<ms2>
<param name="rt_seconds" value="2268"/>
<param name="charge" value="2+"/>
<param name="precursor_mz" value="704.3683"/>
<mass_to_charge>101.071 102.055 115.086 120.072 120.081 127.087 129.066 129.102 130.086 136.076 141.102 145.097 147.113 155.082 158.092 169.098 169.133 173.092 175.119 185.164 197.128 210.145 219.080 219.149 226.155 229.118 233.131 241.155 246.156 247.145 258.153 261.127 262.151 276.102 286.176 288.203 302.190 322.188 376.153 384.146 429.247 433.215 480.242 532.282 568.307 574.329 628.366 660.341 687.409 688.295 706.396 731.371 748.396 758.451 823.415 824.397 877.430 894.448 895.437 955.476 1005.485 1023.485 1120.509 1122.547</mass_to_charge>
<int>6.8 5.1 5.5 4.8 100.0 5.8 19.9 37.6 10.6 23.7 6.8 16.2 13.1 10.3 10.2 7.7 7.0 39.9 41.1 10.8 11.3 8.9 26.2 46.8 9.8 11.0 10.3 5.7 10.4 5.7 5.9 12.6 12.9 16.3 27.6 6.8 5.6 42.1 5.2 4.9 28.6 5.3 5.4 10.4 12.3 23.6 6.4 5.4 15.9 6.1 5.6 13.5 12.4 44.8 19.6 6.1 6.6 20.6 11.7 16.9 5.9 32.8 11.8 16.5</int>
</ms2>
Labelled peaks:
mz,ion
175.119,y1
262.151,y2
433.215,y4
532.282,y5
660.341,y6
823.415,y7
894.448,y8
1023.485,y9
1122.547,y10
173.092,b2
286.176,b3
748.396,b7
158.092,y1-NH3
1005.485,y9-H2O
155.082,b2-H2O
145.097,a2
101.071,immonium Q
102.055,immonium E
136.076,immonium Y
Leading candidate: TALVEAYQVGNSR
Match confidence: almost certain, 99%
Chemical formula: C60H98N18O21
Monoisotopic mass: 1406.7154 Da
Precursor mass error: +4.7 ppm
Bond coverage: 10 of 12
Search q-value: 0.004
Protein: Uncharacterized protein (PTTT1_LOCUS37578, A0A8J9SBM9)
Protein positions: 232-244
Order taken from the database: T1-A2, G10-N11

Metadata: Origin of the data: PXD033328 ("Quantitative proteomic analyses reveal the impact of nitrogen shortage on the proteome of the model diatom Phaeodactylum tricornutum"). The sample was taken from Phaeodactylum tricornutum. The sample: strain: Pt1 CCMP2561; material: cells; time: 7 days. Enzymatic digestion was performed using trypsin. MS instrument: Q Exactive HF | fragmentation: HCD.